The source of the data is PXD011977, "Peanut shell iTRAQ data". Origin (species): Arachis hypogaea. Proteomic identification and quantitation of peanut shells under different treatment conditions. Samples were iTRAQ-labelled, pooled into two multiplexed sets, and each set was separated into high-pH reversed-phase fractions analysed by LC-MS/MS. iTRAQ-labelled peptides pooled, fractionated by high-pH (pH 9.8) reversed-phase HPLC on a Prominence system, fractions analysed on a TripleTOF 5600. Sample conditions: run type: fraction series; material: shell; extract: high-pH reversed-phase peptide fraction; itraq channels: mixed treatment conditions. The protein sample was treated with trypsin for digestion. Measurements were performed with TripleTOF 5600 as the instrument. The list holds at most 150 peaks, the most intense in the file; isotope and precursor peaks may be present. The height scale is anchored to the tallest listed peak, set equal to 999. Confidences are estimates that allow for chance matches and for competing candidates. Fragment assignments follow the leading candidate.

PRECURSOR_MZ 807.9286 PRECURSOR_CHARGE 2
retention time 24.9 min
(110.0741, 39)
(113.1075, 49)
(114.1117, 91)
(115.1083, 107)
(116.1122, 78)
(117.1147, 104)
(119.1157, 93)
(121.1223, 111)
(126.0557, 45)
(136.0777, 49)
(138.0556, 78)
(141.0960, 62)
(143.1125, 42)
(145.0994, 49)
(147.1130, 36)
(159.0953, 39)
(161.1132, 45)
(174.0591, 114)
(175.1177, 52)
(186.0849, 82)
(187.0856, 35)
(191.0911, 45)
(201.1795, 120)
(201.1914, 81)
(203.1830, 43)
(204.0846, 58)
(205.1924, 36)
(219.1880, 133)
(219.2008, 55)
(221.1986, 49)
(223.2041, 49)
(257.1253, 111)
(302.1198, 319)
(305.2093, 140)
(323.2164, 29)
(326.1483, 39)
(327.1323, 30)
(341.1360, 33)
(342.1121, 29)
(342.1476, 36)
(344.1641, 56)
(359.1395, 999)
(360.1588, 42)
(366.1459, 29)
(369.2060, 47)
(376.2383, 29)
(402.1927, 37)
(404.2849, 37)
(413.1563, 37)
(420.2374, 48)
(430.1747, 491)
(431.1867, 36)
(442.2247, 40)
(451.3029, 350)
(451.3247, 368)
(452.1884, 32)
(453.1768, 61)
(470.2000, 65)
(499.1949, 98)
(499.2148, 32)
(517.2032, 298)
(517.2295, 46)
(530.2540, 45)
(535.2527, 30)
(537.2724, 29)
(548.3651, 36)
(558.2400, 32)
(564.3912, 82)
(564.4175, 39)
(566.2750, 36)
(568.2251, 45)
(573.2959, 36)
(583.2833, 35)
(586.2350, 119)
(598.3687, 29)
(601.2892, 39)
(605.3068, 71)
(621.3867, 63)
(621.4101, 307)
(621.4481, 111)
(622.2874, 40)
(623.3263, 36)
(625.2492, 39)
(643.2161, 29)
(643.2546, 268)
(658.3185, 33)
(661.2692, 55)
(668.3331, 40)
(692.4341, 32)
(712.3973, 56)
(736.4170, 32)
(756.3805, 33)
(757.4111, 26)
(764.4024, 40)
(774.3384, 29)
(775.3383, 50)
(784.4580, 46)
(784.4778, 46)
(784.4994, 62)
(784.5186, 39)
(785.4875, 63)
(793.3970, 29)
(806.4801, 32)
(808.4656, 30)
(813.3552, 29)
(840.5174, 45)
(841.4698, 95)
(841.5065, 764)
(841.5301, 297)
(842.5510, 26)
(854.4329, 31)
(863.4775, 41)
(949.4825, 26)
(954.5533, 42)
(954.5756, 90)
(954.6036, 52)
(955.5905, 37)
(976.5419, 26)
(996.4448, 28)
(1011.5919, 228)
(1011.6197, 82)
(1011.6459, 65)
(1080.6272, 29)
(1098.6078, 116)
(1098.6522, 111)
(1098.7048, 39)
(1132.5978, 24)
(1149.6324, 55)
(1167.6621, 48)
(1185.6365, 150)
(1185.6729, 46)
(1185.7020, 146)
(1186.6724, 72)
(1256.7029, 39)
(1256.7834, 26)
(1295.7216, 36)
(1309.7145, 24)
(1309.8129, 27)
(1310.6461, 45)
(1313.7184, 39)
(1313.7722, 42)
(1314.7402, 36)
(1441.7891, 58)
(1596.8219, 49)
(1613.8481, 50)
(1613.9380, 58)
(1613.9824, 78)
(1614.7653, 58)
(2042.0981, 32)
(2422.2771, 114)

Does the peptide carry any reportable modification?
Yes. Modification(s): acetylation on the N-terminus and an iTRAQ 8-plex tag on K13.

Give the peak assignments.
{"451.32": "y1 +K[iTRAQ8plex]", "564.39": "y2 +L", "784.48": "y4 +YG", "841.51": "y5 +G", "954.60": "y6 +I", "1011.62": "y7 +G", "1098.65": "y8 +S", "1185.67": "y9 +S", "1256.70": "y10 +A", "1313.72": "y11 +G", "1441.79": "y12 +Q", "174.06": "b1 +[Acetyl]-M", "302.12": "b2 +Q", "359.14": "b3 +G", "430.17": "b4 +A", "517.20": "b5 +S", "661.27": "b7 +SG", "774.34": "b8 +I", "1080.63": "y8-H2O", "1167.66": "y9-H2O", "1295.72": "y11-H2O", "712.40": "y12-H2O++", "342.11": "b3-NH3", "413.16": "b4-NH3", "499.19": "b5-H2O", "586.24": "b6-H2O", "643.25": "b7-H2O", "813.36": "b9-H2O", "186.08": "internal-QG", "257.13": "internal-QGA", "136.08": "imm(Y)", "305.21": "intact tag", "113.11": "reporter", "114.11": "reporter", "115.11": "reporter", "116.11": "reporter", "117.11": "reporter", "119.12": "reporter", "121.12": "reporter"}

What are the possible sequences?
  [Acetyl]-MQGASSGIGYGLK[iTRAQ8plex], probability 99%

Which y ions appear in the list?
y1, y2, y4, y5, y6, y7, y8, y9, y10, y11 and y12.

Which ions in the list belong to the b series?
b1, b2, b3, b4, b5, b7 and b8.